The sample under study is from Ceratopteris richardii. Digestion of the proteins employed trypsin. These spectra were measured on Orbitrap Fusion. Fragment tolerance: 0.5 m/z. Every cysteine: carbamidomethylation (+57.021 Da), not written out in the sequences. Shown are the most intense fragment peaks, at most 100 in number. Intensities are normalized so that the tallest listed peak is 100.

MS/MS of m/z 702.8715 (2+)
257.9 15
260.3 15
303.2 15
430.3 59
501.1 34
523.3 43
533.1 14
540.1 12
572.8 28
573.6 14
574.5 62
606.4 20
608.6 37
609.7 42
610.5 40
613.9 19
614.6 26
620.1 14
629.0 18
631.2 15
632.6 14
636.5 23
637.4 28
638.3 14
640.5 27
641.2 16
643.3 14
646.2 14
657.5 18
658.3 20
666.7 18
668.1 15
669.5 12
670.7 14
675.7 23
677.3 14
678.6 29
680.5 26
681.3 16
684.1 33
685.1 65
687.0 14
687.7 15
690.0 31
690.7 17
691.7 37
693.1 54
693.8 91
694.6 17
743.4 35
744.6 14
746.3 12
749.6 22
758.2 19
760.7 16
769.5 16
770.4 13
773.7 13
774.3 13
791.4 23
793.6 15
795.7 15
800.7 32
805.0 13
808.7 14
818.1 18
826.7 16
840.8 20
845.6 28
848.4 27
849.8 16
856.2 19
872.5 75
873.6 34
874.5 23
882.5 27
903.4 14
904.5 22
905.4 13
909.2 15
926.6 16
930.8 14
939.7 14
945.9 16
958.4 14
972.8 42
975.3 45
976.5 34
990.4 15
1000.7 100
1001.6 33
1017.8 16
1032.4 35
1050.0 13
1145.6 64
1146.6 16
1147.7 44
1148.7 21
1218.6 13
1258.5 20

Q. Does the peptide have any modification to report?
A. The answer is no.

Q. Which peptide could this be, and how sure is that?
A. {"DAAFQEELAGILK": 0.99}

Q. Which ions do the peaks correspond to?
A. 257.9 [b3]; 430.3 [y4]; 501.1 [y9++]; 533.1 [b5]; 574.5 [y10++]; 693.8 [precursor-H2O++]; 743.4 [y7]; 872.5 [y8]; 873.6 [y8 M+1]; 904.5 [b8]; 905.4 [b8 M+1]; 958.4 [b9-NH3]; 975.3 [b9]; 976.5 [b9 M+1]; 1000.7 [y9]; 1001.6 [y9 M+1]; 1032.4 [b10]; 1145.6 [b11]; 1146.6 [b11 M+1]; 1147.7 [y10]; 1148.7 [y10 M+1]; 1218.6 [y11]; 1258.5 [b12]

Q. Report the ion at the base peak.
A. m/z 1000.7 is due to y9, that is, the last 9 residues (QEELAGILK), charge 1+.

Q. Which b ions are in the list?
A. b3, b5, b8, b9, b10, b11 and b12.

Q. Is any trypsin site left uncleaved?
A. Zero.

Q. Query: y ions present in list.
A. y4, y7, y8, y9, y10 and y11.